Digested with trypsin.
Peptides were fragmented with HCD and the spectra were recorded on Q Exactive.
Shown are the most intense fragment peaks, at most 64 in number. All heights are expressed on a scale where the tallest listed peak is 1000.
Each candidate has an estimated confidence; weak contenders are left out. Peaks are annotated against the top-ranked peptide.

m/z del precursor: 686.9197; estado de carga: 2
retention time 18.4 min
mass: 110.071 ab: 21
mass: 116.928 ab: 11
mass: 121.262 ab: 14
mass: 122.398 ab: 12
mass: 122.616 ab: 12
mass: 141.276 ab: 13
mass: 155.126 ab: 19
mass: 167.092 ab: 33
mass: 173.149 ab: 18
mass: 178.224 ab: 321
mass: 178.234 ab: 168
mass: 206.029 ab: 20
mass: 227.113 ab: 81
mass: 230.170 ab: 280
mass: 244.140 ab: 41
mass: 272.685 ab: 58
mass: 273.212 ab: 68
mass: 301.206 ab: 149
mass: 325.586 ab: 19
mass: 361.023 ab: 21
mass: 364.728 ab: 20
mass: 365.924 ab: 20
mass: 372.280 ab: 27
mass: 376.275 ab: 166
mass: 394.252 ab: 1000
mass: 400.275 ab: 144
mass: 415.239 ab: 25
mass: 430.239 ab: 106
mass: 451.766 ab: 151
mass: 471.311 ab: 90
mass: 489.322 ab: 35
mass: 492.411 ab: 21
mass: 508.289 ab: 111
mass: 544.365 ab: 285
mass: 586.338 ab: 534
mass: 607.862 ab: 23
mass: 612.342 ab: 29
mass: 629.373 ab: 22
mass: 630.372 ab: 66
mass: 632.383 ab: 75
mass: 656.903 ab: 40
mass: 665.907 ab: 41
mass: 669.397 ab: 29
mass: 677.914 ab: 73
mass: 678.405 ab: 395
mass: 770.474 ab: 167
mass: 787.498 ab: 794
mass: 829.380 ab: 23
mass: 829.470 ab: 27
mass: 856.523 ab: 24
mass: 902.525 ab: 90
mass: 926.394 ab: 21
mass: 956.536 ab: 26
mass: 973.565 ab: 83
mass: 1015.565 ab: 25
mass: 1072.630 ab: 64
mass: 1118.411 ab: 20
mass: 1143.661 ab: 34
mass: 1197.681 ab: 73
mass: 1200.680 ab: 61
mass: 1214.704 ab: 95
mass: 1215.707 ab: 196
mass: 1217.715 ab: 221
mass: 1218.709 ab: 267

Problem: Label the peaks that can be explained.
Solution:
y1: 376.275
y3: 544.365
y5: 787.498
y5^2: 394.252
y6: 902.525
y6^2: 451.766
y7: 973.565
y8: 1072.630
b1: 301.206
b2: 400.275
b3: 471.311
b4: 586.338
b6: 829.470
b6^2: 415.239
y5-NH3: 770.474
y7-NH3: 956.536
a1: 273.212
a2: 372.280
precursor-H2O^2: 677.914
precursor-NH3^2: 678.405
SR internal: 244.140
whole tag: 230.170

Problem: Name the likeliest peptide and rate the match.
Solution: [+229.1629]-AVAN[+0.9840]SRPAK[+229.1629] (near certain, 99%)